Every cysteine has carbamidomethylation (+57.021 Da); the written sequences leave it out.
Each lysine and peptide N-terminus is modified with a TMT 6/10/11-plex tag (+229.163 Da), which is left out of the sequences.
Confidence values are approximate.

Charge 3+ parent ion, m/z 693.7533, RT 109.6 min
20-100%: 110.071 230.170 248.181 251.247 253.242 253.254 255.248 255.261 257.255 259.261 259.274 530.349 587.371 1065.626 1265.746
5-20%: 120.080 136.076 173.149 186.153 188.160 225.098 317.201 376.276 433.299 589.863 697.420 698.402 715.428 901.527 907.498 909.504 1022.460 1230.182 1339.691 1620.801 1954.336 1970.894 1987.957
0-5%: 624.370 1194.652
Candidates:
  SYKLDISVQGPGK, 99%
PTMs: only the fixed ones
Formula: C86[13C]12H162N19[15N]3O26
Precursor mass error: +1.8 ppm
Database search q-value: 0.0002
Observed mass: 2078.238 Da
Fragment assignments:
136.076: immonium Y
230.170: tag ion
317.201: b1
376.276: y1
433.299: y2
530.349: y3
587.371: y4
589.863: b6²⁺
624.370: b7-H2O²⁺
698.402: y5-NH3
715.428: y5
901.527: y7
1065.626: b5
1265.746: b7

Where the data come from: Species: Mytilus galloprovincialis. The proteins underwent trypsin digestion. Instrument used: LTQ Orbitrap Elite.